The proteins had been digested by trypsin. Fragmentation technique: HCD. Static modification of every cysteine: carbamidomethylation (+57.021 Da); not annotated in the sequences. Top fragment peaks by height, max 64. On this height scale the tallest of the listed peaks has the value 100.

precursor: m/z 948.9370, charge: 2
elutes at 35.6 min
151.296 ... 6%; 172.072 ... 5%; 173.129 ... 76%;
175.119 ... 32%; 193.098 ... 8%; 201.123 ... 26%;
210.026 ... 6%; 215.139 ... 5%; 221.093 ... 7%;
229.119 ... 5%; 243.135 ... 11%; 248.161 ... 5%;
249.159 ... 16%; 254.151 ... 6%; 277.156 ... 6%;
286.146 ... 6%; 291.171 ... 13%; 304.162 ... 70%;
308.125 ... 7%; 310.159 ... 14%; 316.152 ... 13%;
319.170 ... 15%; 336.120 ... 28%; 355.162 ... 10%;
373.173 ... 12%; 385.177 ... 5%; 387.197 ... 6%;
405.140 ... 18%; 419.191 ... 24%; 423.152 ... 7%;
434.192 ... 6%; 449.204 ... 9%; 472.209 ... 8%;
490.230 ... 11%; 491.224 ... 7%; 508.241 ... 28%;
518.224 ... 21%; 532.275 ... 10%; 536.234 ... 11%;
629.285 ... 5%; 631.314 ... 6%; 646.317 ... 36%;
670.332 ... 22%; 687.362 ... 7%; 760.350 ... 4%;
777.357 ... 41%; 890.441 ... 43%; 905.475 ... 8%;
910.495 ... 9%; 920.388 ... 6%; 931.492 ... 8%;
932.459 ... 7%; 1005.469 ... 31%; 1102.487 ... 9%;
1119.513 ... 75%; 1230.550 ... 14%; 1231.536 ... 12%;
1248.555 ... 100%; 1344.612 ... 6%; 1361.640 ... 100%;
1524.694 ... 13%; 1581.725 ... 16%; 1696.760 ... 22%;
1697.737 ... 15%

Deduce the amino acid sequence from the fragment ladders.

Charge 2+ and m/z 948.9370 put the neutral mass of the precursor at 1895.859 Da.

The y ladder begins at 19.018 (water plus a proton) and is read from the C-terminus:
y1 175.119: +156.101 = R
y2 304.162: +129.043 = E
y3 419.191: +115.029 = D
y4 532.275: +113.084 = L/I
y5 646.317: +114.042 = N
y6 777.357: +131.040 = M
y7 890.441: +113.084 = L/I
y8 1005.469: +115.028 = D
y9 1119.513: +114.044 = N
y10 1248.555: +129.042 = E
y11 1361.640: +113.085 = L/I
y12 1524.694: +163.054 = Y
y13 1581.725: +57.031 = G
y14 1696.760: +115.035 = D
Final y -> MH+: 200.11 = a gap that could be L/I + S, or T + V

b series, reading in from the N-terminus, initial value a proton (1.007):
b2 201.123: +200.116 = a gap that could be L/I + S, or T + V
b3 316.152: +115.029 = D
b4 373.173: +57.021 = G
b5 536.234: +163.061 = Y

Combined: [200.116]DGYLENDLMNLDER. These steps give only the mass of each gap. Read L as L or I.

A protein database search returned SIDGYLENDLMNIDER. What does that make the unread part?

Gap 200.116 -> SI (200.116)
Whole peptide: calculated 1895.857 Da, measured 1895.859.

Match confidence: 99%
Fragment matches:
  175.119 y1
  304.162 y2
  419.191 y3
  532.275 y4
  646.317 y5
  777.357 y6
  890.441 y7
  1005.469 y8
  1119.513 y9
  1248.555 y10
  1361.640 y11
  1524.694 y12
  1581.725 y13
  1696.760 y14
  201.123 b2
  316.152 b3
  373.173 b4
  536.234 b5
  629.285 y5-NH3
  1230.550 y10-H2O
  1231.536 y10-NH3
  1344.612 y11-NH3
  355.162 b4-H2O
  518.224 b5-H2O
  631.314 b6-H2O
  760.350 b7-H2O
  173.129 a2
  508.241 a5
  193.098 internal-GY-CO
  215.139 internal-LE-CO
  221.093 internal-GY
  229.119 internal-ID
  243.135 internal-LE
  249.159 internal-YL-CO
  277.156 internal-YL
  336.120 internal-DGY
  449.204 internal-IDGY